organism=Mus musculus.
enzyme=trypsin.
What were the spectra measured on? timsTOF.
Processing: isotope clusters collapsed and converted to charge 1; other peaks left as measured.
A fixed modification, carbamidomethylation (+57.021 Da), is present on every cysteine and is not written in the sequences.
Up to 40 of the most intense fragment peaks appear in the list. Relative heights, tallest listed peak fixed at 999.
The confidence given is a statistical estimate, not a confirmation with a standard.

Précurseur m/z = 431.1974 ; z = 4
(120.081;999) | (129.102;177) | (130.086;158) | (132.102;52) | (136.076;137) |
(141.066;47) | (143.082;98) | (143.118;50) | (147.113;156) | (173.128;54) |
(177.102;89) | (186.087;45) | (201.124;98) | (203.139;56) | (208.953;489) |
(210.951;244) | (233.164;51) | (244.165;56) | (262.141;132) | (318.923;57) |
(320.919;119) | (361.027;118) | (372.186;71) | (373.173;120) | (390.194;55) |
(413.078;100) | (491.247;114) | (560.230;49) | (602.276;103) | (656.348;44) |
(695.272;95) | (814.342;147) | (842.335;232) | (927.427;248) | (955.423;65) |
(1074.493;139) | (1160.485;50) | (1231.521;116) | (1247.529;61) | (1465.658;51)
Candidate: AANSLEAFIFETQDK plus a calcium ion in place of two protons (+37.947 Da), site not determined (fairly confident, 90%)
Protein match: Hypoxia up-regulated protein 1 (Hyou1, Q9JKR6) | Location: 739-753 | Neutral mass: 1720.760 Da
Fragment matches:
147.113,y1
262.141,y2
390.194,y3
491.247,y4
1465.658,y12
143.082,b2
695.272,b7
842.335,b8
955.423,b9
1231.521,b11
129.102,y1-H2O
130.086,y1-NH3
372.186,y3-H2O
373.173,y3-NH3
602.276,y5-H2O
1247.529,y10-H2O
814.342,a8
927.427,a9
173.128,internal-SL-CO
186.087,internal-AN
201.124,internal-SL
120.081,imm(F)